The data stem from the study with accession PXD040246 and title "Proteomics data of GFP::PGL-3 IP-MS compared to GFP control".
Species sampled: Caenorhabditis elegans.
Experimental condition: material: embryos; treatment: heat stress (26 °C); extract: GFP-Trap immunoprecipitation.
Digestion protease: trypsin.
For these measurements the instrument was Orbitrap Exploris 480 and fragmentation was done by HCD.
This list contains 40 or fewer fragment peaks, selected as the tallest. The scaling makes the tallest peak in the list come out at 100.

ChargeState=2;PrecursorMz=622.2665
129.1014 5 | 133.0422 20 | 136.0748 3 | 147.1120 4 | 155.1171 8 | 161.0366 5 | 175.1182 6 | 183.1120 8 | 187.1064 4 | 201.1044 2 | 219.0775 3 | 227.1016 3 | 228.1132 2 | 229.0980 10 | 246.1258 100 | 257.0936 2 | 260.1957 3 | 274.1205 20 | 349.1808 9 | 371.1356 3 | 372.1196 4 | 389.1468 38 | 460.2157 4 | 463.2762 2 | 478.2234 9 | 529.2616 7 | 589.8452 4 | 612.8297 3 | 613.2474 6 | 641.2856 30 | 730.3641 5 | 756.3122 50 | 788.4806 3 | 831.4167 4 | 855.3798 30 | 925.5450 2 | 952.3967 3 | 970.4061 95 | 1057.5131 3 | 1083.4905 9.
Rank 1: C(+57.02)LDVDYESSR
Chance of being right: 99%
Monoisotopic mass: 1242.5187 Da; Mass error: -0.2 ppm; Explained intensity: 81%; Bonds covered: 8 of 9; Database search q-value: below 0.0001; Precursor neutral mass: 1242.518 Da
Peak annotations: {"133.0422": "a1", "136.0748": "immonium Y", "175.1182": "y1", "246.1258": "a2", "274.1205": "b2", "349.1808": "y3", "371.1356": "b3-H2O", "389.1468": "b3", "460.2157": "y4-H2O", "478.2234": "y4", "641.2856": "y5", "756.3122": "y6", "855.3798": "y7", "952.3967": "y8-H2O", "970.4061": "y8", "1083.4905": "y9"}